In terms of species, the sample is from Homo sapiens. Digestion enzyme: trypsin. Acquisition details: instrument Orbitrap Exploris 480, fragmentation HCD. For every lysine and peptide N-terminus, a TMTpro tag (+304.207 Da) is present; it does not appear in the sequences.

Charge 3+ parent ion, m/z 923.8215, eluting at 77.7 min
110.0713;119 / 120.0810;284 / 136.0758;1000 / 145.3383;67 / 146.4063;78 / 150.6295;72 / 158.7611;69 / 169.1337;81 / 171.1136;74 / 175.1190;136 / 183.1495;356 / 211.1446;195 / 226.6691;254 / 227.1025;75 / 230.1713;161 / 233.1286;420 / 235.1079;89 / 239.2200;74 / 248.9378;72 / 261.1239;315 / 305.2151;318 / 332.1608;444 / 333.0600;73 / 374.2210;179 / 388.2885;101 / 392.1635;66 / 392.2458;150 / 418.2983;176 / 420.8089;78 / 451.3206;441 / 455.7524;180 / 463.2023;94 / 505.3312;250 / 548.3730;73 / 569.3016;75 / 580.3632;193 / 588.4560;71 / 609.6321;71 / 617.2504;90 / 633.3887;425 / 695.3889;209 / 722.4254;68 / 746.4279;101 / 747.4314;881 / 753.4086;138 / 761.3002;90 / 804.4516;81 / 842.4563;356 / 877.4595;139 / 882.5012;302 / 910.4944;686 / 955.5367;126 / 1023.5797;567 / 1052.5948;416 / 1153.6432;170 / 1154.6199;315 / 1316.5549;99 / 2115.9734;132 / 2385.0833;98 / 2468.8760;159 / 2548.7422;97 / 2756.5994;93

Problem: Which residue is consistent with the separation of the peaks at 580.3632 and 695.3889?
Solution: Subtraction gives 115.0257, which matches the residue mass of aspartate (D) (115.0269).

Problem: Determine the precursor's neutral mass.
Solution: 2768.443 Da; that is (m/z − 1.00728) times 3.

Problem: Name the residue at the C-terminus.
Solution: K (lysine).

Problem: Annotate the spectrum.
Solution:
* 451.32 = y1 +K
* 580.36 = y2 +E
* 695.39 = y3 +D
* 842.46 = y4 +F
* 955.54 = y5 +I
* 1052.59 = y6 +P
* 1153.64 = y7 +T
* 392.25 = b1 +S
* 505.33 = b2 +L
* 633.39 = b3 +Q
* 747.43 = b4 +N
* 910.49 = b5 +Y
* 1023.58 = b6 +I
* 1154.62 = b7 +M
* 882.50 = a5
* 183.15 = internal-PI-CO
* 211.14 = internal-PI
* 233.13 = internal-PY-CO
* 235.11 = internal-YA
* 261.12 = internal-PY
* 332.16 = internal-PYA
* 392.16 = internal-MPY
* 463.20 = internal-MPYA
* 120.08 = imm. F
* 136.08 = imm. Y
* 305.22 = whole tag

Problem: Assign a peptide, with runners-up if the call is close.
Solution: SLQNYIMPYAMTPIFDEK
Match confidence: near certain
Other contenders: none

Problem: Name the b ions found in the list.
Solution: b1, b2, b3, b4, b5, b6 and b7.

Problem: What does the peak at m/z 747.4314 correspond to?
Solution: The annotation at m/z 747.4314 is b4, which stands for the first 4 residues (SLQN), charge 1+.

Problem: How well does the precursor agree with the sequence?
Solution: Referenced to the computed m/z of 923.8211, the error is +0.4 ppm.